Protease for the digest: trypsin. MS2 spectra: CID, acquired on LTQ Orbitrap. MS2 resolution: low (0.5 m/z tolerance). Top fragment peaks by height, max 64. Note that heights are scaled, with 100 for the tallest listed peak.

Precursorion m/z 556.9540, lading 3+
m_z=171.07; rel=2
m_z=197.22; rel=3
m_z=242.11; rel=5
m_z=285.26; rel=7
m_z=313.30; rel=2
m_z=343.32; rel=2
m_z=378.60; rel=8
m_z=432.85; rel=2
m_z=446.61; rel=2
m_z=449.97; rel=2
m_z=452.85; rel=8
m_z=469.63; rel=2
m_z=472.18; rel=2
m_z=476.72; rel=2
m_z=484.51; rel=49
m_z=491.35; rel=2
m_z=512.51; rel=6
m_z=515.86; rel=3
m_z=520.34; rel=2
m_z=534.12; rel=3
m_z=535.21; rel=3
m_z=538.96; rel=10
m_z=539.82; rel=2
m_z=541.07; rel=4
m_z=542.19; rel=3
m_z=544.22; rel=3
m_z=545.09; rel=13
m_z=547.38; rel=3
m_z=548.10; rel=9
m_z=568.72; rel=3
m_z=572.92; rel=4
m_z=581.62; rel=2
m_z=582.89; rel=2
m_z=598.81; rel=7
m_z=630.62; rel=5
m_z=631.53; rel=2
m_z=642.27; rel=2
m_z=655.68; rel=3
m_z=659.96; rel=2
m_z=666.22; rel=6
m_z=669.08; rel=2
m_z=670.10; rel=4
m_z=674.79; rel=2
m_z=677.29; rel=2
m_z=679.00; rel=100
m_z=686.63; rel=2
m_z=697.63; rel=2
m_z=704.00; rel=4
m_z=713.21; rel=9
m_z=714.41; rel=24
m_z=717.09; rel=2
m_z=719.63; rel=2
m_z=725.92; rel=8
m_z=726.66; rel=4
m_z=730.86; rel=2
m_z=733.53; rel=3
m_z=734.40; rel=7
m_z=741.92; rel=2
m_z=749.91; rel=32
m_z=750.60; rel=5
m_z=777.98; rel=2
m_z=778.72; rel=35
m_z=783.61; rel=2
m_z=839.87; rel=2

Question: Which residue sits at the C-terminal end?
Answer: Residue: arginine (R).

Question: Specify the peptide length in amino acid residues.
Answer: The peptide has 17 residues.

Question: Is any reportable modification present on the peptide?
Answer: No, none.

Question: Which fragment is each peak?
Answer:
mz,ion
572.92,y(11)++
679.00,y(13)++ +PD
452.85,y(13)+++
714.41,y(14)++ +A
749.91,y(15)++ +A
778.72,y(16)++ +G
242.11,b(3) +IGA
313.30,b(4) +A

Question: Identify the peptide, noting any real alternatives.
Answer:
#1 IGAAPDTFLGGGHQTAR, probability 99%

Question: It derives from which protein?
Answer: Gfo/Idh/MocA family oxidoreductase (GFL91_05485, A0A8I2KE02, Rhizobium leguminosarum), residues 117 to 133 (shared; other genes: 1).

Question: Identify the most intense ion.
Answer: Peak at m/z 679.00, assigned y(13)++: the last 13 residues (PDTFLGGGHQTAR), charge 2+.

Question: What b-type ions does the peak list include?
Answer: b3 and b4.